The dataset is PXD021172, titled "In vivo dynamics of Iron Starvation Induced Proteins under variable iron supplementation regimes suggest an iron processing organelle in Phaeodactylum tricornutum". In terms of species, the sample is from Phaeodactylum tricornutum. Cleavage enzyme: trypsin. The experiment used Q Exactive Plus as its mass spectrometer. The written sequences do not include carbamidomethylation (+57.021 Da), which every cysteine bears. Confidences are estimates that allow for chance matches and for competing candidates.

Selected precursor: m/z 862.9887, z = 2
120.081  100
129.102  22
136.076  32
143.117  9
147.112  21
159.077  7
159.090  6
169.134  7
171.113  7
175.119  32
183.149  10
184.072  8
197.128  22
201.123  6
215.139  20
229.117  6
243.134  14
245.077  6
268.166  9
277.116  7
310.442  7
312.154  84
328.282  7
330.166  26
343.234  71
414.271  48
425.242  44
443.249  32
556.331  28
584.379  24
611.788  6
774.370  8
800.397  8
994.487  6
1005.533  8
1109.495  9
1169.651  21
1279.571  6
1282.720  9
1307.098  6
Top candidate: [Formyl]-TLSLLDEELVGLAPVK, probability 70% or TLS[Formyl]LLDEELVGLAPVK, probability 15%
From protein: Rubisco expression protein (cbbX, A0A6B9XT36)
Protein positions: 20-35
Species: Phaeodactylum tricornutum
Measured neutral mass: 1723.963 Da
Matched peaks for the leading candidate: 312.15 (b3-H2O), 343.23 (y3), 414.27 (y4), 425.24 (b4-H2O), 443.25 (b4), 556.33 (b5), 330.17 (b3), 584.38 (y6), 197.13 (PV internal), 129.10 (y1-H2O), 147.11 (y1), 1169.65 (y11), 215.14 (a2), 243.13 (b2), 268.17 (APV internal), 143.12 (GL-CO internal), 1282.72 (y12), 800.40 (b7), 171.11 (GL internal), 169.13 (PV-CO internal), 201.12 (LS internal), 245.08 (DE internal), 229.12 (LD internal)